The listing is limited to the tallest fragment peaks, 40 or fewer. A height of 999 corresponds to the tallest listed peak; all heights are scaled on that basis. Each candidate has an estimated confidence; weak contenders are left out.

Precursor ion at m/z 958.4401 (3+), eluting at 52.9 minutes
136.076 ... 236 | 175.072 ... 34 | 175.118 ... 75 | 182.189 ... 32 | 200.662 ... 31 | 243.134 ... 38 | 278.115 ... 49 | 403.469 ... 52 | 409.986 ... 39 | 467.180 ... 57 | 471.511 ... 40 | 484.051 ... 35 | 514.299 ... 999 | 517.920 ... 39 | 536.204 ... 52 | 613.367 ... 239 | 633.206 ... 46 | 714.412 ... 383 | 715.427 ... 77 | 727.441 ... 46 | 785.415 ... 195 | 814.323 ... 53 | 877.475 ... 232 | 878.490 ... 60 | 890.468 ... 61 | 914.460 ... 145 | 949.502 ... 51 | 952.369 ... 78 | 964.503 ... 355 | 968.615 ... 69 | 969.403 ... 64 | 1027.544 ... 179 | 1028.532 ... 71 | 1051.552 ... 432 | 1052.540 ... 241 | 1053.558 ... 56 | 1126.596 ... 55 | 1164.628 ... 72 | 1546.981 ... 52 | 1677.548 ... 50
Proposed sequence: YNEENYGVVSTYDSSLSSYTVPLER with an M+1 precursor, fair; alternatively YNEEN(deam)YGVVSTYDSSLSSYTVPLER, speculative
From protein: Ataxin-2 (ATXN2, Q99700)
Position in protein: 404-428
Organism: Homo sapiens
Annotation for the first candidate: 136.076 (immonium Y), 175.072 (internal SS), 175.118 (y1), 243.134 (internal LE), 278.115 (b2), 467.180 (internal STYD), 514.299 (y4), 536.204 (b4), 613.367 (y5), 633.206 (b5-NH3), 714.412 (y6), 877.475 (y7), 952.369 (b8-NH3), 964.503 (y8), 969.403 (b8), 1051.552 (y9), 1164.628 (y10)

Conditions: Sample from Homo sapiens. The proteins had been digested by trypsin. The method of fragmentation was HCD.